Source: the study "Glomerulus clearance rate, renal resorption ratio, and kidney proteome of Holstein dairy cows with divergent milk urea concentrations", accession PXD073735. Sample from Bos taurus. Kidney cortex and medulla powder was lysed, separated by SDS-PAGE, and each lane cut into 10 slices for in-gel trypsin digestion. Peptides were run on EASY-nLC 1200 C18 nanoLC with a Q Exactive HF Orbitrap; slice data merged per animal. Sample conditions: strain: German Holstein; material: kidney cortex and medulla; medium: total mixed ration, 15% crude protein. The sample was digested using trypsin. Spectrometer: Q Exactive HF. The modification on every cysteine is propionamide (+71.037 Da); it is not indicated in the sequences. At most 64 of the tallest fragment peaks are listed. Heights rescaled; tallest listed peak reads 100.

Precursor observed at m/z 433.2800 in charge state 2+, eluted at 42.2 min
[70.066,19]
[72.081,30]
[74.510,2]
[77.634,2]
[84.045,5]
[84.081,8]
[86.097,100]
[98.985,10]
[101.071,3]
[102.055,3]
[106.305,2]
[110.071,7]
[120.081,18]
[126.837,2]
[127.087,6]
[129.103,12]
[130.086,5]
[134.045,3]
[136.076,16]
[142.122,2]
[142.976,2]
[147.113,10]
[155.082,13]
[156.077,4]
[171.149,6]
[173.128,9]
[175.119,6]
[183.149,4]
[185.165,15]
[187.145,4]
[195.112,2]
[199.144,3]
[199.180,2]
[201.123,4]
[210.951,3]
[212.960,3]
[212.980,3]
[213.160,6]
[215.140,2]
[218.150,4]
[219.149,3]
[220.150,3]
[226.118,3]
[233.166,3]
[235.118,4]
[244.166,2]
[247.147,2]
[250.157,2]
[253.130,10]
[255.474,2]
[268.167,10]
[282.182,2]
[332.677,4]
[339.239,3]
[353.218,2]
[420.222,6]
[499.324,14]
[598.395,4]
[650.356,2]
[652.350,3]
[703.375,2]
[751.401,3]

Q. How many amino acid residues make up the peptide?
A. It contains 9 residues.

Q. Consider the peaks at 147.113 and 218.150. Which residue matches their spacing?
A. The residue mass of alanine (A) is 71.037, which matches the gap of 71.037.

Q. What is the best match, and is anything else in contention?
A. GPLVPLAAK [98%]

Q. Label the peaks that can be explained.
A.
147.113: y1
218.150: y2
499.324: y5
598.395: y6
155.082: b2
268.167: b3
129.103: y1-H2O
130.086: y1-NH3
201.123: y2-NH3
250.157: b3-H2O
127.087: a2
185.165: internal LV-CO
213.160: internal LV
282.182: internal PLA
353.218: internal PLAA
70.066: Imm-P
72.081: Imm-V
84.081: Imm-K-NH3
86.097: Imm-L/I

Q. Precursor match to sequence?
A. The error is +2.5 ppm relative to the theoretical m/z of 433.2789.

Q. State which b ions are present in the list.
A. b2 and b3.

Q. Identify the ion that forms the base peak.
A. Identity of m/z 86.097: Imm-L/I - the immonium ion of leucine or isoleucine.